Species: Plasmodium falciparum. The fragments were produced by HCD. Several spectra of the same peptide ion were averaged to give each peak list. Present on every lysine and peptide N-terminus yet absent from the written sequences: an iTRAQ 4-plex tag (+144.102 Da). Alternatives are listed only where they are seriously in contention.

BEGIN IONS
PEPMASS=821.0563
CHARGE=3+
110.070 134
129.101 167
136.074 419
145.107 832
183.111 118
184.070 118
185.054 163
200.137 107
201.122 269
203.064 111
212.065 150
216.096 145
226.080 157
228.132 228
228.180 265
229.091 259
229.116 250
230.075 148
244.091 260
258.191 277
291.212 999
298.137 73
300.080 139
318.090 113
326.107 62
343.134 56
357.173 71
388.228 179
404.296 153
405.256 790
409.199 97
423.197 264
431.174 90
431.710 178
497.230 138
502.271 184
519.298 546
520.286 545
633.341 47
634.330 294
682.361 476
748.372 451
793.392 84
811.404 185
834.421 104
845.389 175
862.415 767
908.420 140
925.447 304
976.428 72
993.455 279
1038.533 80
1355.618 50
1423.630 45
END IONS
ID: IFDNNNMLDSDINEYNNK, 0.99
Mods: only the fixed ones
Calculated monoisotopic mass: 2460.1471 Da
Intensity explained: 85%
Bonds covered: 14 of 17
Order not shown by the fragments: D9-D11
Annotated peaks:
mz,ion
136.074,imm Y
145.107,tag ion
185.054,internal DS-18
200.137,internal IN-28
201.122,internal LD-28
203.064,internal DS
216.096,internal NE-28
226.080,internal NE-18
228.132,internal IN
229.091,internal NN
229.116,internal LD
230.075,internal DN
244.091,internal NE
258.191,b1
291.212,y1
300.080,internal DSD-18
318.090,internal DSD
343.134,internal NNN
357.173,internal INE
388.228,y2-17
405.256,b2
431.174,internal LDSD
502.271,b3-18
519.298,y3
520.286,b3
634.330,b4
682.361,y4
748.372,b5
793.392,y5-18
811.404,y5
834.421,a6
845.389,b6-17
862.415,b6
908.420,y6-17
925.447,y6
976.428,b7-17
993.455,b7
1038.533,y7
1355.618,y10
1423.630,b11